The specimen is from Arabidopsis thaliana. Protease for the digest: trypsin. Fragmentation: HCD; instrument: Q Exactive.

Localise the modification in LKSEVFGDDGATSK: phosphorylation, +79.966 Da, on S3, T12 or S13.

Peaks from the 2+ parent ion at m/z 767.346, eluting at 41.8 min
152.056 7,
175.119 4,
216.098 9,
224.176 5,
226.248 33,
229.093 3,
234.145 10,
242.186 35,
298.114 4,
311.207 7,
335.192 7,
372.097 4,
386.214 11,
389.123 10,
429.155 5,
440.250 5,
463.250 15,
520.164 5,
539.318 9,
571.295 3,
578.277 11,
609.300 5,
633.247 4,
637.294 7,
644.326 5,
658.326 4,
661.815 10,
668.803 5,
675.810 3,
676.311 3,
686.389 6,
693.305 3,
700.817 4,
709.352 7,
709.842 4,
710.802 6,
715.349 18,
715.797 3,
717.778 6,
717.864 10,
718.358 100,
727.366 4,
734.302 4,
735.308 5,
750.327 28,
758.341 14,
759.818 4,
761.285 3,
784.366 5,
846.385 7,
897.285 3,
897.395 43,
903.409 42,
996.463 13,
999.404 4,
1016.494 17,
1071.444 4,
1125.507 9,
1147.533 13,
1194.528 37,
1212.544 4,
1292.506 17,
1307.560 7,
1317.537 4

S3 bears the modification, and the peptide is LKS(+79.97)EVFGDDGATSK. There is a fit between y5 at 463.250, y8 at 750.327 and y9 at 897.395 and S3, and none between y5 at 463.250, y8 at 750.327 and y9 at 897.395 and T12. Agreement with y5 at 463.250, y8 at 750.327 and y9 at 897.395 is found for S3 but not for S13.

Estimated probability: 99%
What each peak is: 718.36: p-H3PO4++; 897.40: y9; 1194.53: y12-H3PO4; 242.19: b2; 750.33: y8; 1292.51: y12; 463.25: y5; 758.34: p-H2O++; 996.46: y10; 578.28: y6; 234.15: y2; 661.82: y13-H3PO4++; 539.32: b5-H3PO4; 1125.51: y11; 637.29: b5; 335.19: y3; 311.21: b3-H3PO4; 686.39: b6-H3PO4; 710.80: y13++; 440.25: b4-H3PO4; 224.18: b2-H2O; 784.37: b6; 609.30: a5; 1071.44: b9; 693.31: y7
Another precursor seems to contribute: NNC(+57.02)MLGMGSGQPNR, charge 2, m/z 768.33; its peaks: 175.12: y1; 229.09: b2; 386.21: y3; 389.12: b3; 520.16: b4; 571.30: y5; 633.25: b5; 658.33: y6; 715.35: y7; 846.39: y8; 903.41: y9; 1016.49: y10; 1147.53: y11; 1307.56: y12